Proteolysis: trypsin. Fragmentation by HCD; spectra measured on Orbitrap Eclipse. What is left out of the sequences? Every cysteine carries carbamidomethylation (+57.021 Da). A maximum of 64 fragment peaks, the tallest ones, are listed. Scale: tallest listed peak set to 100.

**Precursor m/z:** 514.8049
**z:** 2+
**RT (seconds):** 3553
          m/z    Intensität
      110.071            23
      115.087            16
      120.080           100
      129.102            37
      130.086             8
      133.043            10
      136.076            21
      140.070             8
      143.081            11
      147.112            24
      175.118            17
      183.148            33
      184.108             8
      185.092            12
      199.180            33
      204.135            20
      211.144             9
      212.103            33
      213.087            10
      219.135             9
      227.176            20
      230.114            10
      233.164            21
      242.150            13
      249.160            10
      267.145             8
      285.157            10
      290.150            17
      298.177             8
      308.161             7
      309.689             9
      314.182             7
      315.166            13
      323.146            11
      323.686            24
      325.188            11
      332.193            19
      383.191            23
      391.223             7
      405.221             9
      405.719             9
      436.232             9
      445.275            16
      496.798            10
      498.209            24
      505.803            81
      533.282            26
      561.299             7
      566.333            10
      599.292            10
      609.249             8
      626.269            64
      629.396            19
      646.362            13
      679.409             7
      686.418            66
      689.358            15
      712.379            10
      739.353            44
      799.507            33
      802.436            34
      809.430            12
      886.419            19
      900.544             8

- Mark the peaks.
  {"y(1) +K": 147.11, "y(2) +G": 204.14, "y(3) +Q": 332.19, "y(4) +L": 445.28, "y(6) +LA": 629.40, "y(7) +G": 686.42, "y(8) +I": 799.51, "y(9) +T": 900.54, "b(2) +QT": 230.11, "y(1)-18": 129.10, "y(1)-17": 130.09, "y(3)-18": 314.18, "y(3)-17": 315.17, "b(2)-18": 212.10, "b(2)-17": 213.09, "b(3)-18": 325.19, "b(4)-17": 383.19, "b(6)-18": 566.33, "b(7)-18": 679.41, "parent-18^2": 505.80, "internal-GLA": 242.15}

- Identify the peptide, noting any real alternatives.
  QTIGLALQGK (prob. 99%)

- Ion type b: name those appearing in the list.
  b2.

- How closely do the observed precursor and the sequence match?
  From the calculated m/z, 514.8086, an error of -7.1 ppm follows.

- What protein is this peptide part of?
  ATP-dependent RNA helicase (Ddx10, G3HFP5), residues 98 to 107 (not unique: other genes encoding it, 1).